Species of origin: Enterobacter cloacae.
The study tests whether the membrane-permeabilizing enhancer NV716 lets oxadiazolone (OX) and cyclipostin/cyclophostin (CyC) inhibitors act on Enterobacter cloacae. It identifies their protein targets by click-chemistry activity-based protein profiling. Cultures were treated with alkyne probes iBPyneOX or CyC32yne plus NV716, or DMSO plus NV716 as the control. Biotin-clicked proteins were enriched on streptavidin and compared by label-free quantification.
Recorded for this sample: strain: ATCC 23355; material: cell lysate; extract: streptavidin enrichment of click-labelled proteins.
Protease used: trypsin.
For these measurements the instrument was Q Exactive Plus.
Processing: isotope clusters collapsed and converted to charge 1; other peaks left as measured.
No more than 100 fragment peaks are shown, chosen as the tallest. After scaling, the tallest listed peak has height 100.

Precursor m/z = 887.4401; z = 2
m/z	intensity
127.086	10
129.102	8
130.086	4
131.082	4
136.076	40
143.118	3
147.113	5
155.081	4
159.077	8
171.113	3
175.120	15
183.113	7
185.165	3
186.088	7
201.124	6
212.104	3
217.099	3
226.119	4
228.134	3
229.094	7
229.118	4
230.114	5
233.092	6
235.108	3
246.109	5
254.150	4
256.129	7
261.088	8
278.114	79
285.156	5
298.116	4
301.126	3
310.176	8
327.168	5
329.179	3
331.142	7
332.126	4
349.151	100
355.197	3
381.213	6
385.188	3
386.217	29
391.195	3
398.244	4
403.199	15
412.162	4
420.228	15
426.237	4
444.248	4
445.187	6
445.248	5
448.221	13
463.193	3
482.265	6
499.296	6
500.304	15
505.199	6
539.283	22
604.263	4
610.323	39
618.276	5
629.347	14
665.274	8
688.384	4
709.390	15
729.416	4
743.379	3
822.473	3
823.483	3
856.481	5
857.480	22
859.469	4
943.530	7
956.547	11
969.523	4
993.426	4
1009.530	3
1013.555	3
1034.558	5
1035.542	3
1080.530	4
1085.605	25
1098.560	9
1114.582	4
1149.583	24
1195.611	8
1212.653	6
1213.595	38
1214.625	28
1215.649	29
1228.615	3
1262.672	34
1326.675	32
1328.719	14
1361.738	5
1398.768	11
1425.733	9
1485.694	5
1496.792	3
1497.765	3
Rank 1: YNAVIDEM[+15.9949]LVAGTAYK
Estimated probability: 0.99
Modifications: oxidation on M8; Precursor mass error: +0.1 ppm; Intensity explained: 60%; Cleavages seen: 14 of 15; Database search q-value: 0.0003; Order not shown by the fragments: Y1-N2
Peak labels:
147.113: y1
310.176: y2
381.213: y3
482.265: y4
539.283: y5
610.323: y6
709.390: y7
822.473: y8
969.523: y9
1098.560: y10
1213.595: y11
1326.675: y12
1425.733: y13
1496.792: y14
278.114: b2
349.151: b3
448.221: b4
129.102: y1-H2O
130.086: y1-NH3
1034.558: y10-CH4SO
1080.530: y10-H2O
1149.583: y11-CH4SO
1262.672: y12-CH4SO
1361.738: y13-CH4SO
261.088: b2-NH3
331.142: b3-H2O
332.126: b3-NH3
1228.615: b12-CH4SO
420.228: a4
131.082: internal GT-CO
143.118: internal AV-CO
159.077: internal GT
171.113: internal AV
186.088: internal NA
201.124: internal ID-CO
212.104: internal AGT-H2O
228.134: internal VAG
229.118: internal ID
230.114: internal AGT
235.108: internal AY
285.156: internal NAV
329.179: internal VAGT
398.244: internal NAVI
505.199: internal IDEM[+15.9949]
136.076: Imm-Y
823.483: y8 13C